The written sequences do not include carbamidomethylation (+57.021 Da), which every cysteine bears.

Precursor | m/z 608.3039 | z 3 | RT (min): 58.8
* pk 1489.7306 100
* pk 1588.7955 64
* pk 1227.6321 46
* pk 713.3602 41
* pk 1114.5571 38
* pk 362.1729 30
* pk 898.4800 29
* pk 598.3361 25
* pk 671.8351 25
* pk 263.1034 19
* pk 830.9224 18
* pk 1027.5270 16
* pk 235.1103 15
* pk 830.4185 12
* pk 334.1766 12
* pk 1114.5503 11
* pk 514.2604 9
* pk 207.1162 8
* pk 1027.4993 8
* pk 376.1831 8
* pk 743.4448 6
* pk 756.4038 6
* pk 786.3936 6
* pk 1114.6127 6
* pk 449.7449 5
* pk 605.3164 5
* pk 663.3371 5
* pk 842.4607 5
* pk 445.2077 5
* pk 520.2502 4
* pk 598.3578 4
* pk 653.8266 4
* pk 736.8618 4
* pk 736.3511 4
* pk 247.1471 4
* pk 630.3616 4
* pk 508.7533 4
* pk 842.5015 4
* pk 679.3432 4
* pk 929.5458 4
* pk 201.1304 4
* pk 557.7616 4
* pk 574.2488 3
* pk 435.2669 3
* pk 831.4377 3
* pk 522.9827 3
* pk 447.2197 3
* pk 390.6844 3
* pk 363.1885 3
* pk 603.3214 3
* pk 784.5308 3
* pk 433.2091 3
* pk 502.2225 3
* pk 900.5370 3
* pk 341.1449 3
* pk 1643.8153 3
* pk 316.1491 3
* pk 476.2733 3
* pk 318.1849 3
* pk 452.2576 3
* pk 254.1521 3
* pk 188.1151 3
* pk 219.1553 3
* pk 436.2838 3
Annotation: a2 (207.1162), b2 (235.1103), int. FD (263.1034), int. DLS (316.1491), b3 (334.1766), int. VFD (362.1729), int. FDL (376.1831), int. AVFD (433.2091), y3 (435.2669), y7++ (449.7449), y8++ (514.2604), y4 (598.3361), y10-H2O++ (605.3164), y11++ (671.8351), y5 (713.3602), y12-H2O++ (736.3511), y12-NH3++ (736.8618), y13-NH3++ (786.3936), y14++ (830.4185), y14++ M+1 (830.9224), y7 (898.4800), y8 (1027.5270), y9 (1114.5503), y10 (1227.6321), y12 (1489.7306), y13 (1588.7955)
Possible sequences:
* YAVFDLSEGKDYLFR (99%)
PTMs: none | Elemental formula: C86H123N19O25 | Explained intensity: 75%

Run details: The study characterises the host–parasite interface between Ligula intestinalis plerocercoids and their fish host, the common bream. Proteomes of tegumental washes from the parasite surface and of body cavity washes from infected and uninfected bream were compared, with each sample run in duplicate. Recorded for this sample: extract: PBS wash with protease inhibitors. enzyme=trypsin. Acquisition instrument: timsTOF Pro.